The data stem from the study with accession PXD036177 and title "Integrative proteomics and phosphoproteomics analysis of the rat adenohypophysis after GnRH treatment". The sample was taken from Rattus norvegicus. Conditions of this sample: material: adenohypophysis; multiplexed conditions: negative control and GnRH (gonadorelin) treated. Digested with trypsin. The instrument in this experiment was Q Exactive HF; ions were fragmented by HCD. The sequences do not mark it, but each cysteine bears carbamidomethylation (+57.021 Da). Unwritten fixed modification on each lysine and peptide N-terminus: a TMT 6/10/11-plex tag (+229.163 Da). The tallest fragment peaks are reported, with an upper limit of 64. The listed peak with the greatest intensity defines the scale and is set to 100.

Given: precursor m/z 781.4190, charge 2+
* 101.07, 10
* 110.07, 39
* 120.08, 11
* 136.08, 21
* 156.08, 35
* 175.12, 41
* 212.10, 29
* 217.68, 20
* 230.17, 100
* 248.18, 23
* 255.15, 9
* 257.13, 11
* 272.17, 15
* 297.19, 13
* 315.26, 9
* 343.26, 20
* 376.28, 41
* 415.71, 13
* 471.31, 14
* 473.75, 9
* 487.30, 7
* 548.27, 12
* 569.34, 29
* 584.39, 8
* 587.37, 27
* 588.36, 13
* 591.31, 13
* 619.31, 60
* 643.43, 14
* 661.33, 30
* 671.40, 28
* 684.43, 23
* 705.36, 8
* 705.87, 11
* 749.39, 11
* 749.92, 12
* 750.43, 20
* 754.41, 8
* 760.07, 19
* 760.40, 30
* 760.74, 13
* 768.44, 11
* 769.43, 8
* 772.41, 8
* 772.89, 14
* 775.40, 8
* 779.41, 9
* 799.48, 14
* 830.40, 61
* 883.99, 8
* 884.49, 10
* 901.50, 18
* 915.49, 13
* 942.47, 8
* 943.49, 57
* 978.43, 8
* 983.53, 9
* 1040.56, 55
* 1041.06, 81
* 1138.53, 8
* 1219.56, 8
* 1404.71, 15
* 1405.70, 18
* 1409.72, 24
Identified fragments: y1 +R 175.12 | y6 661.33 | y8 +W[+15.9949]D 978.43 | y10 +QI 1219.56 | b1 +L 343.26 | b2 +Q 471.31 | b3 +I 584.39 | b5 +W[+15.9949]D 901.50 | a1 315.26 | p-18^2 772.41 | p-17^2 772.89 | immonium Q 101.07 | intact tag 230.17
Peptide call: LQIW[+15.9949]DTAGQER
P(correct): 0.15
Other contenders: LQLW[+15.9949]DTAGQER, 0.10; none of these, 0.75
Neutral mass: 1560.823 Da